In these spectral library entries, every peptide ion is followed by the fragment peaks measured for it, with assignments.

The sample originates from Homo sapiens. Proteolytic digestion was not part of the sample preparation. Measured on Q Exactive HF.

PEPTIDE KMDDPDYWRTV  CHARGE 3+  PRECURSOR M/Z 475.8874
67.308 3
70.066 20 immonium P
72.082 14 immonium V
83.667 3
83.673 8
83.680 6
83.685 15
83.692 20
84.081 5 immonium K-NH3
86.097 91
95.733 3
101.632 3
104.053 7 immonium M
110.072 7
113.463 3
118.087 4 y1
119.658 3
120.081 6
123.430 3
127.087 3
129.103 8
130.731 5
130.736 4
130.747 10
130.757 14
130.763 11
130.770 12
130.776 7
133.032 6
136.076 22 immonium Y
150.059 44
155.701 3
157.134 5
173.092 4
185.129 5
203.602 3
209.104 8
211.827 6
215.019 4
219.135 6 y2
221.096 34
278.151 5
283.072 4
296.161 5
303.677 5
304.177 9
316.189 5
322.188 23
329.975 4
342.714 6
347.948 4
372.033 4
375.235 7 y3
409.247 8
419.240 6
465.844 5
490.198 15 b4
523.051 8
561.315 20 y4
599.331 100
617.342 32
702.280 5 b6
712.414 25
730.423 6
Estimated confidence: secure, 99%